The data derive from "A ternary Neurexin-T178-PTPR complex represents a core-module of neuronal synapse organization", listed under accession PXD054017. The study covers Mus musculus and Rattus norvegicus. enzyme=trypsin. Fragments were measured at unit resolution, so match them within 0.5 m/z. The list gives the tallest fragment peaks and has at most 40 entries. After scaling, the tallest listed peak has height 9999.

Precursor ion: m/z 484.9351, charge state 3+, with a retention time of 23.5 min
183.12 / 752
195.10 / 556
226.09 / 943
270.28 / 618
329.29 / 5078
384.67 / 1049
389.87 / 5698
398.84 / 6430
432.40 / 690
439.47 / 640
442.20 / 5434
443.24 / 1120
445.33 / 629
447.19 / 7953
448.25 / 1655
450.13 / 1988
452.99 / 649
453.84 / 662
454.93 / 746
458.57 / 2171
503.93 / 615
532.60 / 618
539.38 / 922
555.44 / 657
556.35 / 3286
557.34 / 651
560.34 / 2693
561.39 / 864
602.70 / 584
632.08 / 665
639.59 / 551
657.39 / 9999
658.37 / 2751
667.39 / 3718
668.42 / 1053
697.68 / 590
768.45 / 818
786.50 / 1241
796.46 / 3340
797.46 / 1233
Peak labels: 447.19 is y4; 560.34 is y5; 657.39 is y6; 329.29 is y6++; 786.50 is y7; 442.20 is b3; 539.38 is b4; 270.28 is b4++; 667.39 is b5; 796.46 is b6; 398.84 is b6++; 503.93 is b8++; 532.60 is b9++; 384.67 is y7-H2O++ or b10+++; 389.87 is b6-H2O++ or y3; 768.45 is y7-H2O or a6; 443.24 is b3 13C; 448.25 is y4 13C; 561.39 is y5 13C; 658.37 is y6 13C; 668.42 is b5 13C; 797.46 is b6 13C
Peptide call: [Carbamidomethyl]-RLDPKEPLGSQR
Conf.: 45%
Also possible: RLD[Carbamidomethyl]PKEPLGSQR (25%)
These differ only in where the modification sits.
Observed mass: 1451.783 Da